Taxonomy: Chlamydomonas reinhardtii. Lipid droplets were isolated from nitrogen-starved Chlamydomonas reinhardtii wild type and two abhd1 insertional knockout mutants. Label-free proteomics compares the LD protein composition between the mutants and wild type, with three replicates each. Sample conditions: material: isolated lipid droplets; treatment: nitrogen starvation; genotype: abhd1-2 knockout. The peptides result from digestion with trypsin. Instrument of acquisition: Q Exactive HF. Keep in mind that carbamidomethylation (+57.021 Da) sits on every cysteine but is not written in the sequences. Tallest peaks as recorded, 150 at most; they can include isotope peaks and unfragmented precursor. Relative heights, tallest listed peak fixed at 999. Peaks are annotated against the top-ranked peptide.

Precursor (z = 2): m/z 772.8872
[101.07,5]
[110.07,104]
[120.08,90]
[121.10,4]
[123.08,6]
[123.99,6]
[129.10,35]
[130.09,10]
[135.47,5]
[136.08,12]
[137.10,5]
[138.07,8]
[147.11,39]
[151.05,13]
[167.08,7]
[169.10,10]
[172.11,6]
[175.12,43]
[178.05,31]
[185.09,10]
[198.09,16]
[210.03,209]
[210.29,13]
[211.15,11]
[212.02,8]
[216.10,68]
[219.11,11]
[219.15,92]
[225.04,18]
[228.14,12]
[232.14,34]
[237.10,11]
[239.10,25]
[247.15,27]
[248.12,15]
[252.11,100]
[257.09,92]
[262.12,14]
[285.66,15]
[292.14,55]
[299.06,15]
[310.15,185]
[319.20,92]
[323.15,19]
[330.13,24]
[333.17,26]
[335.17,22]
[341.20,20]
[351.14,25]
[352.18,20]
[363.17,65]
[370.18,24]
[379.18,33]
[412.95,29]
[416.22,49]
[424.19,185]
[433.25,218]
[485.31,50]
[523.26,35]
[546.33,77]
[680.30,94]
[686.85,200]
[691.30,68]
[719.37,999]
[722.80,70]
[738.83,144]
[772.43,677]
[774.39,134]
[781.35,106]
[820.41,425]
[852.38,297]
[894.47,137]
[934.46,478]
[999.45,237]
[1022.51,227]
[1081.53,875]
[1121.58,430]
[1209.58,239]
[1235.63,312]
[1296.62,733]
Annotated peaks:
  147.11 y1 +K
  319.20 y3 +TA
  433.25 y4 +N
  546.33 y5 +I
  1022.51 y9
  1121.58 y10 +V
  1235.63 y11 +N
  686.85 y12²⁺ +H
  310.15 b3 +TAH
  424.19 b4 +N
  523.26 b5 +V
  781.35 b7 +EE
  852.38 b8 +A
  999.45 b9 +F
  129.10 y1-H2O
  130.09 y1-NH3
  416.22 y4-NH3
  292.14 b3-H2O
  323.15 internal-AHN
  330.13 internal-EEA
  110.07 immonium H
  120.08 immonium F
Interpretation: TAHNVEEAFINTAK [0.99]
Mods: none
Formula: C67H105N19O23
Theoretical neutral mass: 1543.7631 Da
Mass error: -2.1 ppm
Matched intensity: 32%
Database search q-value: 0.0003
Precursor neutral mass: 1543.760 Da
Residues whose order the peaks leave open: T1-A2, T12-A13